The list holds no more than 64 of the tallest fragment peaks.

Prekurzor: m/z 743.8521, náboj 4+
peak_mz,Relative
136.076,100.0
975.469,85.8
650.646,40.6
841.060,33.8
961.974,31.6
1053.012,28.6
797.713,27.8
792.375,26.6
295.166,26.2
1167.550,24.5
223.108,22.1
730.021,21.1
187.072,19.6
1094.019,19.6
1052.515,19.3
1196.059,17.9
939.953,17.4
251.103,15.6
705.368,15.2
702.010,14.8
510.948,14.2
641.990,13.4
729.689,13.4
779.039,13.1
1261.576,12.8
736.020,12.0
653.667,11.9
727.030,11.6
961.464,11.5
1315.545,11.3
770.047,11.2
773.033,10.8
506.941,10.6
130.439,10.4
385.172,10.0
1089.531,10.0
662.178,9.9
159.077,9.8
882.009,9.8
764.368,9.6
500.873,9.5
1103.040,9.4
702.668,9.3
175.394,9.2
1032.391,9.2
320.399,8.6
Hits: {"DTYKTEQRSRLGQEEGAPGTEGEASYL": "90%"}
PTMs: none | Molecular formula: C124H194N36O49 | Calculated monoisotopic mass: 2971.3795 Da | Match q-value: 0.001 | Taxon: Trichoplusia ni
Peak annotations:
* 136.08 = Imm-Y
* 159.08 = int GT
* 187.07 = int EG
* 223.11 = int SY-CO
* 251.10 = int SY
* 295.17 = y2
* 385.17 = int PGTE
* 650.65 = b17^3
* 702.01 = b19^3
* 797.71 = b22^3
* 939.95 = b16^2
* 975.47 = b17^2
* 1052.52 = b19^2
* 1053.01 = b19^2+i
* 1094.02 = b20-H2O^2
* 1103.04 = b20^2
* 1167.55 = b21^2
* 1196.06 = b22^2

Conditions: The sample is from Trichoplusia ni. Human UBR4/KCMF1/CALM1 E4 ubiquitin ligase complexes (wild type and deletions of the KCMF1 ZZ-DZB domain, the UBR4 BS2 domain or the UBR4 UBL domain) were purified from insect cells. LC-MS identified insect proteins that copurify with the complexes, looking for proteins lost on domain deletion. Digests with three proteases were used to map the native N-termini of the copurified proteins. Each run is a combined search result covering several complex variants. Sample conditions: strain: High Five cells; material: purified recombinant human UBR4/KCMF1/CALM1 complex with copurified insect proteins; extract: HisTrap affinity and size-exclusion purification. Cleaved with Asp-N. The measurements used Orbitrap Exploris 480 as the mass spectrometer and HCD for fragmentation.